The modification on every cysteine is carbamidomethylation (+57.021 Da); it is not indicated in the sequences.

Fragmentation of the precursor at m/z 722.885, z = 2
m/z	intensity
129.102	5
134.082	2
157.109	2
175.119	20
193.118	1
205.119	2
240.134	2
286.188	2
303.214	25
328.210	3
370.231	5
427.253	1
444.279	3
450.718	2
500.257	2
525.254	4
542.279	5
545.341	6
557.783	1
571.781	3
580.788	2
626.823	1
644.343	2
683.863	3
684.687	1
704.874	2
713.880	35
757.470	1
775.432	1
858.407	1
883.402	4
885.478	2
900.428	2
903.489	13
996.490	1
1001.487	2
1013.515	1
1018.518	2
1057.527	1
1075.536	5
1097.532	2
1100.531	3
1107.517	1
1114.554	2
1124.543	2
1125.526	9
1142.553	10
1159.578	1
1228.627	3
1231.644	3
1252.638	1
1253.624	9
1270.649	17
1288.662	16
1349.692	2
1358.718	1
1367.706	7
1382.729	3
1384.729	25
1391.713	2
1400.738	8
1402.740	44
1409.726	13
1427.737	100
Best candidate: RGRGDQTEIEKR
Reliability: 99%
Chemical formula: C57H101N23O21; Share of listed intensity explained: 47%; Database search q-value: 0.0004; Precursor neutral mass: 1443.755 Da; Cleavage: one end was not made by the enzyme
Ion assignments:
129.102	5	unknown
134.082	2	unknown
157.109	2	y1-H2O
175.119	20	y1
193.118	1	unknown
205.119	2	unknown
240.134	2	unknown
286.188	2	y2-NH3
303.214	25	y2
328.210	3	unknown
370.231	5	b3
427.253	1	b4
444.279	3	unknown
450.718	2	b8^2
500.257	2	unknown
525.254	4	b5-NH3
542.279	5	b5
545.341	6	y4
557.783	1	unknown
571.781	3	b10^2
580.788	2	unknown
626.823	1	b11-H2O^2
644.343	2	unknown
683.863	3	unknown
684.687	1	unknown
704.874	2	unknown
713.880	35	parent-H2O^2
757.470	1	unknown
775.432	1	y6
858.407	1	unknown
883.402	4	b8-NH3
885.478	2	y7-H2O
900.428	2	b8
903.489	13	y7
996.490	1	b9-NH3
1001.487	2	y8-NH3
1013.515	1	b9
1018.518	2	y8
1057.527	1	y9-H2O
1075.536	5	y9
1097.532	2	unknown
1100.531	3	unknown
1107.517	1	unknown
1114.554	2	a10
1124.543	2	b10-H2O
1125.526	9	b10-NH3
1142.553	10	b10
1159.578	1	unknown
1228.627	3	unknown
1231.644	3	y10
1252.638	1	b11-H2O
1253.624	9	b11-NH3
1270.649	17	b11
1288.662	16	y11
1349.692	2	unknown
1358.718	1	unknown
1367.706	7	unknown
1382.729	3	unknown
1384.729	25	unknown
1391.713	2	unknown
1400.738	8	unknown
1402.740	44	unknown
1409.726	13	unknown
1427.737	100	unknown

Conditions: Organism: Caenorhabditis elegans. Experimental condition: strain: syp-4::ha(ie29); gfp::cosa-1(meIs8); genotype: HA-tagged SYP-4, GFP-tagged COSA-1; material: meiotic nuclei from germline; time: young adult (48 hours after L1); medium: peptone-enriched nematode growth medium with E. coli OP50; treatment: bait: anti-HA antibody (SYP-4::HA); extract: anti-HA immunoprecipitation, in-gel digestion. Digest: chymotrypsin.